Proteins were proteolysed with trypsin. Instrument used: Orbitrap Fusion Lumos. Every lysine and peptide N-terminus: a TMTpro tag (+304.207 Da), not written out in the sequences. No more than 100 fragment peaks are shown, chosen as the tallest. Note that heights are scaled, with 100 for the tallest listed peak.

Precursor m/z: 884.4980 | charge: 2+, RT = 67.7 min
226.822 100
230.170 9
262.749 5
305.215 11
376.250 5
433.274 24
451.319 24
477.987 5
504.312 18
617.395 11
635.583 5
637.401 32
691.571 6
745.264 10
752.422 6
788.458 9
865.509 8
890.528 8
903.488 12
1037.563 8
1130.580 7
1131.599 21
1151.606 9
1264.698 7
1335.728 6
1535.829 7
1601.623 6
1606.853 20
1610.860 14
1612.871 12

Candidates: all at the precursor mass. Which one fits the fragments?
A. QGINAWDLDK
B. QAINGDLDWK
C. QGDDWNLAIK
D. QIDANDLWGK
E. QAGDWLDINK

B.

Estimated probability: 0.99
Annotated peaks: cleaved tag 305.215; b1 433.274; y1 451.319; b2 504.312; b3 617.395; y2 637.401; y3 752.422; b5 788.458; y4 865.509; b6 903.488; y6 1037.563; b8 1131.599; y7 1151.606; y8 1264.698; y9 1335.728